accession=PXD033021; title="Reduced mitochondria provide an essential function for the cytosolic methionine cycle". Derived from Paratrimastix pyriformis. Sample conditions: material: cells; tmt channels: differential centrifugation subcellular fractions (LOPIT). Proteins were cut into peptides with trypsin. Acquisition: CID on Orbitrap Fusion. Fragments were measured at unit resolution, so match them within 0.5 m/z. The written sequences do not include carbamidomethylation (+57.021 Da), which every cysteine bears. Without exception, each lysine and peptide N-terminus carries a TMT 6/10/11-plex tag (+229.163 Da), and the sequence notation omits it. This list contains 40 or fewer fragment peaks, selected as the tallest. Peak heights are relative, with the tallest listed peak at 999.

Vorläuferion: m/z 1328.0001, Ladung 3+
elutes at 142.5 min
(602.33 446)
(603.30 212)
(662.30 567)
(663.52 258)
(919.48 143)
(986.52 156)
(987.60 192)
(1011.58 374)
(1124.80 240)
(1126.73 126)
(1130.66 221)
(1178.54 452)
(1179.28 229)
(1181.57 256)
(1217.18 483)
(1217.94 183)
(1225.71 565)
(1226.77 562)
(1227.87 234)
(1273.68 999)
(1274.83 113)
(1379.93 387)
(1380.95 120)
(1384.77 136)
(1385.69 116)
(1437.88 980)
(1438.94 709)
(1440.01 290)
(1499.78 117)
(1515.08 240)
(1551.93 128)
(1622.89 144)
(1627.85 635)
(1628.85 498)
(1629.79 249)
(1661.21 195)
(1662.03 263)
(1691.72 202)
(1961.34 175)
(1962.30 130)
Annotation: y3 (602.33), y7 (986.52), y10 (1225.71), y12 (1437.88), y17 (1961.34), y21^2 (1178.54), y29^2 (1661.21), b4 (662.30), b10 (1384.77), b12 (1627.85), b16^2 (1011.58), b18^2 (1124.80), y3 isotope (603.30), b10 isotope (1385.69), y12 isotope (1438.94), b12 isotope (1628.85), y17 isotope (1962.30)
Best hit: GMEDPHIDFIENPPAEPEIALPDPAAPATDPEK
Posterior probability: 0.90
Close rivals: none
Precursor mass error: +0.6 ppm
Share of listed intensity explained: 52%
Backbone bonds with an ion: 9 of 32
Protein's organism: Paratrimastix pyriformis
Order not fixed by the main ion series: G1-D4, P5-I10, E11-N12, P13-E16, P17-E18, I19-L21, P22-D23, P24-A26, P27-D30, P31-K33